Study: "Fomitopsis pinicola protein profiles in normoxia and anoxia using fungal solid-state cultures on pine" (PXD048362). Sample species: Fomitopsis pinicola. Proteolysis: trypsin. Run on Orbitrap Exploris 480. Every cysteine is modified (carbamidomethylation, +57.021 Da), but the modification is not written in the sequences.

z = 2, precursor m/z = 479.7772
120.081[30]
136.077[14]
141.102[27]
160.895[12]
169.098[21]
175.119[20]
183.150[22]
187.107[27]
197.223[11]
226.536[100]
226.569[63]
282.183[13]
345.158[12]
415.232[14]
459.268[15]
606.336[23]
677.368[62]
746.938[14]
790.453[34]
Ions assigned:
- y1, 175.119
- y4, 459.268
- y5, 606.336
- y6, 677.368
- y7, 790.453
- b2, 169.098
- b3, 282.183
- a2, 141.102
- immonium F, 120.081
Candidate sequences:
  APLAFLGNR: confident, 99%
PTMs: none; Precursor mass error: +0.3 ppm; Intensity explained: 46%; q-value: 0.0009; Protein match: Uncharacterized protein (FOMPIDRAFT_1023198, S8FJA6); Stretches of unproven order: A1-P2, L6-N8